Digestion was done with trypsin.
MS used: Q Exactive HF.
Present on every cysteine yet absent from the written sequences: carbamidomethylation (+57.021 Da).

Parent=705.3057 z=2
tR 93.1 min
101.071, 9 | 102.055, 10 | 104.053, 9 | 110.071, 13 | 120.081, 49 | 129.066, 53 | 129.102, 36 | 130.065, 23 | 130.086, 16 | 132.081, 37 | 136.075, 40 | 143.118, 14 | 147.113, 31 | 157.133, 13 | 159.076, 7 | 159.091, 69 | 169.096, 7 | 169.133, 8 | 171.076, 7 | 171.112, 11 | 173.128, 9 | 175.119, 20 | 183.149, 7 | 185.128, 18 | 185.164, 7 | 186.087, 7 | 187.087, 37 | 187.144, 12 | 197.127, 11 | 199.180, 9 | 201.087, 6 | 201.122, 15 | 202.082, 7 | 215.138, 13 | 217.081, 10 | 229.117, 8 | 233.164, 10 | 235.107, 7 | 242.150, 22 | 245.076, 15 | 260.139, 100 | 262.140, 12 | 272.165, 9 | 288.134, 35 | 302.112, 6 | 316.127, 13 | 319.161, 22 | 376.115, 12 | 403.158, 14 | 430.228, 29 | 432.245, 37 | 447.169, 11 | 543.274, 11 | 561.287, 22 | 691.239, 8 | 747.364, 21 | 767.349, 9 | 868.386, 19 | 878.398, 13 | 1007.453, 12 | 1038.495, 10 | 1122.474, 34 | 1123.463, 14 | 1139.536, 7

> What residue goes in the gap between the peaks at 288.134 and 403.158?
It works out to 115.024, which fits aspartate (D) (residue mass 115.027).

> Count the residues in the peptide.
It has 11 residues.

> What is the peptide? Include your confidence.
1. TWDEMWELGDK (99%)

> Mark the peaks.
260.139 a2, 159.091 immonium W, 432.245 y4, 129.102 y1-H2O, 288.134 b2, 1122.474 y9, 147.113 y1, 319.161 y3, 561.287 y5, 747.364 y6, 130.086 y1-NH3, 403.158 b3, 262.140 y2, 376.115 int DEM, 1007.453 y8, 447.169 int EMW, 543.274 y5-H2O, 102.055 immonium E, 104.053 immonium M

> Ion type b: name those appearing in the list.
b2 and b3.